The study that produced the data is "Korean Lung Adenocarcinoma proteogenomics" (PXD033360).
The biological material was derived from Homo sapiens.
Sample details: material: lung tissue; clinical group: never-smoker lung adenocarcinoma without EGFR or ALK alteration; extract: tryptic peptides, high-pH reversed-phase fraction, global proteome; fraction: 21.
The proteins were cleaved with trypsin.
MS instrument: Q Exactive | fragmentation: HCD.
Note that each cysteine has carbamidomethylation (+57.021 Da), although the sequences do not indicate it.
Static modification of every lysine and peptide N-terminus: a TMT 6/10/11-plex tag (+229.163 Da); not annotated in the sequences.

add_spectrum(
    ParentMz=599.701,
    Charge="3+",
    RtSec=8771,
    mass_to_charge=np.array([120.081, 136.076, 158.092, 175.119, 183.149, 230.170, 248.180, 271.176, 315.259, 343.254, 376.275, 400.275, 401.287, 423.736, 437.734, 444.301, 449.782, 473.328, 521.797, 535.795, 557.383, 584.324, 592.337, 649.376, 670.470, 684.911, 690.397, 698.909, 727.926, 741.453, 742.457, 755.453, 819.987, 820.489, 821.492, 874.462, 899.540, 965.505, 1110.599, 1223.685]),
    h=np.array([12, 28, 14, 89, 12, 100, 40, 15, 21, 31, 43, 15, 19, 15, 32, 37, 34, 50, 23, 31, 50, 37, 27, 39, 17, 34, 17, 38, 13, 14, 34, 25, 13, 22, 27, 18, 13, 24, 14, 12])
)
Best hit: LTILNDRGQGVLIR
Reliability: 99%
Matched intensity: 55%; Cleavages seen: 10 of 13; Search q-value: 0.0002; From protein: Nck-associated protein 1-like (NCKAP1L, P55160); Position in protein: 15-28; Species: Homo sapiens; Precursor neutral mass: 1796.081 Da
Peak labels:
  230.170 tag ion
  175.119 y1
  557.383 b3
  649.376 b10++
  698.909 b11++
  444.301 b2
  449.782 y8++
  742.457 y7
  343.254 b1
  755.453 b12++
  315.259 a1
  401.287 y3
  670.470 b4
  690.397 b11-NH3++
  271.176 y2-NH3
  1110.599 y10-NH3
  158.092 y1-NH3
  899.540 b6
  727.926 y13++
  1223.685 b9-NH3